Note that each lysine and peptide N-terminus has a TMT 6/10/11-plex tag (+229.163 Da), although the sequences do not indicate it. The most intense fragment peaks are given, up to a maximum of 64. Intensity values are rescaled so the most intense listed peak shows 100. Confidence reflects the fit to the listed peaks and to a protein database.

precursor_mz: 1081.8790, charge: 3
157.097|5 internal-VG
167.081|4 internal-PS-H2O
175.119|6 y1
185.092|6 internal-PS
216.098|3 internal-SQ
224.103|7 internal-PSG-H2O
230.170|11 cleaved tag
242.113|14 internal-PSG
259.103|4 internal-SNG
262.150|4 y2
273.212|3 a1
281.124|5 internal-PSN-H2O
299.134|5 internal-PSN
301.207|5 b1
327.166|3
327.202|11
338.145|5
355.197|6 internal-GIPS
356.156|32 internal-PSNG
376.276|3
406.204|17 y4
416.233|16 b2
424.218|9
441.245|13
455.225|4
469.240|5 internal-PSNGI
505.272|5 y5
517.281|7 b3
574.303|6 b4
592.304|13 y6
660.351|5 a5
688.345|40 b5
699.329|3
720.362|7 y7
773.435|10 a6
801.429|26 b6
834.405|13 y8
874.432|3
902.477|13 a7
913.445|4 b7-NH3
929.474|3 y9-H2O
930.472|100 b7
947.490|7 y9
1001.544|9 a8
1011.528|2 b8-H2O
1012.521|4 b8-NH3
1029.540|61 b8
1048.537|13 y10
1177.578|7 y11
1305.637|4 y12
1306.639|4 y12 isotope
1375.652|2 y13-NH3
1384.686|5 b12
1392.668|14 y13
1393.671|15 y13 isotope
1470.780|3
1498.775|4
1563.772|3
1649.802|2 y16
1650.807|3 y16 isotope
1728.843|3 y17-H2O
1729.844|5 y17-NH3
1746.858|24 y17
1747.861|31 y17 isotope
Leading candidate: ADTGNLEVPSNGIPSGISQETLNQSVGSSR (prob. 0.99)
Modifications: only the fixed ones; Molecular formula: C131[13C]4H224N39[15N]O52; Monoisotopic mass: 3242.6218 Da; Mass error: -2.0 ppm; Bonds covered: 23 of 29; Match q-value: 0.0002; From protein: Calcium-dependent secretion activator (Cadps, Q9NHE5); Location: 100-129; Taxon: Drosophila melanogaster; Neutral mass: 3242.615 Da

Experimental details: In terms of species, the sample is from Drosophila melanogaster. Recorded for this sample: run type: fraction series; strain: w1118; material: thorax (skeletal muscle), male; mixed conditions: age 1 week and 8 weeks; fraction: 8. Proteins were cut into peptides with trypsin. Fragmentation: HCD; instrument: Orbitrap Fusion.